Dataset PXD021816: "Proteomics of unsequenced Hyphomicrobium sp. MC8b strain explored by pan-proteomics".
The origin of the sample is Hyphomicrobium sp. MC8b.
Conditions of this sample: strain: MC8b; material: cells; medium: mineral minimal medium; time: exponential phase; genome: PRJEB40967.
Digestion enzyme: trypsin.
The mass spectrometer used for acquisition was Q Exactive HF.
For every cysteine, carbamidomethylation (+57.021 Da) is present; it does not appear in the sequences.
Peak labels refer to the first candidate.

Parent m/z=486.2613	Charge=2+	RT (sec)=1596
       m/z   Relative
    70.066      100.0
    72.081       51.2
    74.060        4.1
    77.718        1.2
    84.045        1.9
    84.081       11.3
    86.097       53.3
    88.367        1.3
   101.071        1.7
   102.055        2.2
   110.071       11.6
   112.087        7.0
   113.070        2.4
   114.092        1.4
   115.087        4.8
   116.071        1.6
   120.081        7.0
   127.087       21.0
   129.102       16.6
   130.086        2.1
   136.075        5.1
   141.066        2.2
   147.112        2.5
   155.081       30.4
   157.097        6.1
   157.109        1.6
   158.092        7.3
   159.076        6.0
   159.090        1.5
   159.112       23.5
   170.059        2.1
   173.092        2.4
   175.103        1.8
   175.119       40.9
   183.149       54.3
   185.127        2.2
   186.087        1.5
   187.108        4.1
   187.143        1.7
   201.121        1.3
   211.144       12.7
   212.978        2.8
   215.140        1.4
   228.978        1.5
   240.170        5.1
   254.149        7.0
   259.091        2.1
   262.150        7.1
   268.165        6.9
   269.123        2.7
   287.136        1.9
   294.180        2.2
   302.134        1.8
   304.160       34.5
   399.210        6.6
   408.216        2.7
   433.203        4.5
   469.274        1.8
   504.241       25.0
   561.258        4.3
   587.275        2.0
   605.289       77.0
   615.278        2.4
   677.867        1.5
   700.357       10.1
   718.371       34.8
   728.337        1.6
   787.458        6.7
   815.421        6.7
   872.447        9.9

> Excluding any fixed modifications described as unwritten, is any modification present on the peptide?
No, none to report.

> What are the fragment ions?
175.119: y1+ +R
304.160: y2+ +E
433.203: y3+ +E
504.241: y4+ +A
605.289: y5+ +T
718.371: y6+ +I
815.421: y7+ +P
408.216: y7++
872.447: y8+ +G
157.097: b2+ +VG
254.149: b3+ +P
157.109: y1-H2O+
158.092: y1-NH3+
287.136: y2-NH3+
587.275: y5-H2O+
700.357: y6-H2O+
399.210: y7-H2O++
129.102: a2+
127.087: GP-CO internal
155.081: GP internal
173.092: TA internal
183.149: PI-CO internal
187.143: IT-CO internal
211.144: PI internal
215.140: IT internal
259.091: EE internal
268.165: GPI internal
302.134: TAE internal
70.066: imm P
72.081: imm V
74.060: imm T
84.045: imm E-H2O
86.097: imm L/I
102.055: imm E
112.087: imm R-NH3

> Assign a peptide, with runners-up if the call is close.
VGPITAEER
Confidence: 99%